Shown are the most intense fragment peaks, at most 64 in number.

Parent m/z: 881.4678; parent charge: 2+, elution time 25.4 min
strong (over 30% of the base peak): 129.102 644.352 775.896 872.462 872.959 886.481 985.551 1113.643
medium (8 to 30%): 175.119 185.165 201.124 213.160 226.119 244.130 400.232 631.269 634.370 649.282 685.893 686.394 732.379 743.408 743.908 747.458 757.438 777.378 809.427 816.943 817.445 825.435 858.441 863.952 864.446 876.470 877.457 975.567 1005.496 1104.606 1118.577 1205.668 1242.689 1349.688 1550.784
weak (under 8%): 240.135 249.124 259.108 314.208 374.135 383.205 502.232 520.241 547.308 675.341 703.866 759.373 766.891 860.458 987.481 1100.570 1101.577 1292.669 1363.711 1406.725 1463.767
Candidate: EFDKEKVEIPFPQR
P(correct): 0.99
Chemical formula: C81H124N20O24
Monoisotopic mass: 1760.9097 Da
Cleavages seen: 11 of 13
From protein: Small-conductance mechanosensitive channel (MMP0534, Q6LZT9)
Protein's organism: Methanococcus maripaludis
Explained peaks: y1 175.12; y3 400.23; y5 644.35; y6 757.44; y7 886.48; y8 985.55; y9 1113.64; y10 1242.69; y11++ 685.89; y12++ 743.41; y13++ 816.94; b4 520.24; b5 649.28; b6 777.38; b8 1005.50; b9 1118.58; y3-NH3 383.21; b2-H2O 259.11; b3-H2O 374.14; b4-H2O 502.23; b5-H2O 631.27; b6-H2O 759.37; b7-H2O 858.44; b8-H2O 987.48; b9-H2O 1100.57; a2 249.12; precursor-H2O++ 872.46; precursor-NH3++ 872.96; internal PQ 226.12; internal DK 244.13; y11++ M+1 686.39; y12++ M+1 743.91; y13++ M+1 817.45; b9-H2O M+1 1101.58

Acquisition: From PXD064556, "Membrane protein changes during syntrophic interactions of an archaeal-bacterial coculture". Species listed for the study: Nitratidesulfovibrio vulgaris str. Hildenborough and Methanococcus maripaludis S2. Conditions of this sample: treatment: monoculture; material: whole cells; medium: CCMA medium, anaerobic, 37 °C; time: stationary phase. For digestion, trypsin was used. Acquired on Orbitrap Exploris 480 with HCD.